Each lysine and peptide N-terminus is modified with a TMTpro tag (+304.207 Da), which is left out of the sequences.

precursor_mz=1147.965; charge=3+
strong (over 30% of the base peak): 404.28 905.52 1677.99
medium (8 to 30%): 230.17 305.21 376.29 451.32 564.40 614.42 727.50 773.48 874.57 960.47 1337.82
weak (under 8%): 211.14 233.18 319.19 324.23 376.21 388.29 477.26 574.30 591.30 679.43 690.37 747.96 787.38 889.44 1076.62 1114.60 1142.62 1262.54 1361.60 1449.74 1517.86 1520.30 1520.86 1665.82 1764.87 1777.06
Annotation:
211.14: int PL
305.21: tag ion
324.23: int PLL
376.29: a1
404.28: b1
451.32: y1
564.40: y2
614.42: b3
679.43: y3
727.50: b4
773.48: int PSGVK
874.57: b5
905.52: y5
1076.62: b7
1337.82: y6
1449.74: b10
1665.82: b12
1677.99: y10
1764.87: b13
1777.06: y11
Top candidate: VPLLFSDEEDSEVPSGVKPEDLK - very high
Calculated mass: 3440.8748 Da; Intensity explained: 77%; Bond coverage: 13 of 22; From protein: WASH complex subunit 2 (Washc2, Q6PGL7); Location: 718-740; Taxon: Mus musculus; Neutral mass: 3440.873 Da

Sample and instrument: This one is from Mus musculus. Sample details: strain: C57BL/6J; genotype: wild type; mixed in run: ages 6, 15, 24 and 30 months. Digestion: trypsin. Note that the instrument was Orbitrap Fusion Lumos.